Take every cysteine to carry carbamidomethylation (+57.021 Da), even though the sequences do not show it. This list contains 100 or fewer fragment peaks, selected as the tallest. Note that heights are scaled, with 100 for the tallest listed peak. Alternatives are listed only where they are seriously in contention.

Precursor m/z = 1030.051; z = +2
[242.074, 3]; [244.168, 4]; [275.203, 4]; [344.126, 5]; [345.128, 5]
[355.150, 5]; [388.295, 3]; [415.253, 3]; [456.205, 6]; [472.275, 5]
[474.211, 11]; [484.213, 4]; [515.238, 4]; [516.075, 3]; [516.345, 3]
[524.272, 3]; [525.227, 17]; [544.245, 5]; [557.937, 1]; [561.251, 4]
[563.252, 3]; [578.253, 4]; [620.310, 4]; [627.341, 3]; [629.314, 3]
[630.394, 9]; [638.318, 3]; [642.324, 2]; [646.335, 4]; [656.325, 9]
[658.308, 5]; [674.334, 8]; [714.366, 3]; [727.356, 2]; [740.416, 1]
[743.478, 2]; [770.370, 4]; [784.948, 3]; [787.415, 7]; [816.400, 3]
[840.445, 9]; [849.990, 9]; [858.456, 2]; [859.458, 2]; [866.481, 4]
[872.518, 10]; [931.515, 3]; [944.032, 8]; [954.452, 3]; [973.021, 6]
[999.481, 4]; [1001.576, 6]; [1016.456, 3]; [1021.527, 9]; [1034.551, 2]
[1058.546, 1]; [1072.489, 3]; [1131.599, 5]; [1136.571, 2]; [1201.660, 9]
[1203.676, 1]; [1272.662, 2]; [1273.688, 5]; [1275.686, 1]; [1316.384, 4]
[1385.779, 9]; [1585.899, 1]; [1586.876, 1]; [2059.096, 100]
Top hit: N[+0.9840]GSTISLLAAEEEINQLKK
Confidence: 0.98
Calculated monoisotopic mass: 2058.0845 Da | Explained intensity: 61% | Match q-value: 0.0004 | Source protein: Mitochondria-eating protein (Spata18, Q0P557)
Interpreted peaks: 2059.096 -> precursor, 474.211 -> b5, 872.518 -> y7, 840.445 -> b9-H2O, 1201.660 -> y10, 1385.779 -> y12, 656.325 -> b7-H2O, 1021.527 -> precursor-NH3++, 849.990 -> y15++, 630.394 -> y5, 674.334 -> b7, 944.032 -> y17++, 787.415 -> b8, 456.205 -> b5-H2O, 1001.576 -> y8, 275.203 -> y2, 561.251 -> b6, 516.345 -> y4, 415.253 -> TISL internal, 242.074 -> b3-H2O, 388.295 -> y3, 743.478 -> y6, 1272.662 -> y11, 858.456 -> b9, 1585.899 -> y14, 1058.546 -> b11

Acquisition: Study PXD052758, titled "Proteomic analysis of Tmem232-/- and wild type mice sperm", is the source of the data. The biological material was derived from Mus musculus. Experimental condition: material: sperm from caudal epididymis; time: 8 weeks old; multiplexed genotypes: Tmem232 knockout and wild type. Proteins were digested with trypsin. Tandem mass spectra were obtained on timsTOF Pro. These are deconvoluted peaks, so an ion of higher charge, the precursor included, can appear at its 1+ m/z.